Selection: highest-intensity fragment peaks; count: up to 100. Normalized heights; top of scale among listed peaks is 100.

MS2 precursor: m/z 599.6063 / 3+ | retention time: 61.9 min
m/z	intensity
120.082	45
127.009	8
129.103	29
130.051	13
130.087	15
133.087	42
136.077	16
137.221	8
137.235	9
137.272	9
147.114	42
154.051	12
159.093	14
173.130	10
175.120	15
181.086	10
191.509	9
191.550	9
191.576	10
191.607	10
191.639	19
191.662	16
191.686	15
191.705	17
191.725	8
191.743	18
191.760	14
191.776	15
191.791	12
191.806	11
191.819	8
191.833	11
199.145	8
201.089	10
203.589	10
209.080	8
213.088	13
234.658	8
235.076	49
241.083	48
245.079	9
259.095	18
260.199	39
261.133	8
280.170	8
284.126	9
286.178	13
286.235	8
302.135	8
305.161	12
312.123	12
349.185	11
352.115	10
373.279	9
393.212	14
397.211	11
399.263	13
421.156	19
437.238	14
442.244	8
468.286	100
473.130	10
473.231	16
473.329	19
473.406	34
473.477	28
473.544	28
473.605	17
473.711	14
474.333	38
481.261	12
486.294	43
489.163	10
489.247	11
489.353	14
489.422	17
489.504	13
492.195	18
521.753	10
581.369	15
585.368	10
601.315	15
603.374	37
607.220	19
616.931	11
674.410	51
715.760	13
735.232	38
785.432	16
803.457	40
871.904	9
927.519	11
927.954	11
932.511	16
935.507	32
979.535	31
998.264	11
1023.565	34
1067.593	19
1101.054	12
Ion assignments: y1 +K at 147.114; y2 +L at 260.199; y3 +L at 373.279; y4 +T at 474.333; y5 +E at 603.374; y6 +A at 674.410; y7 +E at 803.457; b2 +SM[Oxidation] at 235.076; b3 +W at 421.156; b4 +A at 492.195; b5 +D at 607.220; y1-H2O at 129.103; y1-NH3 at 130.087; y5-H2O at 585.368; AET-H2O internal at 284.126; AET internal at 302.135; imm(W) at 159.093
Peptide candidates: {"SM[Oxidation]WADEEEEAETLLK": "99%"}
Modifications: oxidation on M2
Mass error: +8.3 ppm
Share of listed intensity explained: 25%
Bond coverage: 11 of 14
Neutral mass: 1795.797 Da

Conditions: Taxonomy: Homo sapiens. The sample: strain: HEK293T; material: cells; treatment: mitomycin C; dose: 100 ng/ml; time: 24 h; extract: tandem affinity purification (streptavidin and S-protein beads). Cleaved with trypsin. The instrument was Q Exactive, and the fragmentation method was HCD.